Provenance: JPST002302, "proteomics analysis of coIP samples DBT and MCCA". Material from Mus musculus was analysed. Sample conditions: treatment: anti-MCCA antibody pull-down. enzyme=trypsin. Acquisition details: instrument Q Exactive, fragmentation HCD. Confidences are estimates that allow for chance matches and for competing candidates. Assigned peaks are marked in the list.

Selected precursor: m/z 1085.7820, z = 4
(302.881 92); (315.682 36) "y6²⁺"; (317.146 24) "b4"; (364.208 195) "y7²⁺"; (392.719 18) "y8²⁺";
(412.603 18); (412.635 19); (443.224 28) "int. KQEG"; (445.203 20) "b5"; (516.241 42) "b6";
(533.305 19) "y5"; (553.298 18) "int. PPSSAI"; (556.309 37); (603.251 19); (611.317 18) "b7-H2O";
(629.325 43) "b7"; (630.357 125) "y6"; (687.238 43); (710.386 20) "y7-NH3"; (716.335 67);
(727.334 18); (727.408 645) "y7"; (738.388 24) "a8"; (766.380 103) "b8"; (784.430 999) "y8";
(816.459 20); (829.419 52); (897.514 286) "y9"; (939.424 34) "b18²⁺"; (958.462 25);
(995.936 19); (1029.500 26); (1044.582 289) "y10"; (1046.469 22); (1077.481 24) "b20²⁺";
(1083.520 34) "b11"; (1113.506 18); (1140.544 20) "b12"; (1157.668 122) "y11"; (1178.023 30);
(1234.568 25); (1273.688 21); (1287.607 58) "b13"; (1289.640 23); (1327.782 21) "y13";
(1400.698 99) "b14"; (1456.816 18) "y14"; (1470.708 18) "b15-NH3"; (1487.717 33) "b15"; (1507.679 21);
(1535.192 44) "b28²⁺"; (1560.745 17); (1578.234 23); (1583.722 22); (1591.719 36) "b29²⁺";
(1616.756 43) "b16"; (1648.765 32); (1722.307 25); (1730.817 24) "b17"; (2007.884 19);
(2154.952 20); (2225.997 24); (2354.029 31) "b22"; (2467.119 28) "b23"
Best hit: SSAAQAIHPGYGFLSENM(+15.99)EFAELC(+57.02)KQEGIIFIGPPSSAIR with an M+1 precursor (tentative); else SSAAQAIHPGYGFLSENM(+15.99)EFAELC(+57.02)KQ(+0.98)EGIIFIGPPSSAIR (speculative)
The 1 Da shift has two readings: isotope or deamidation.
Observed mass: 4339.099 Da (M+1 peak)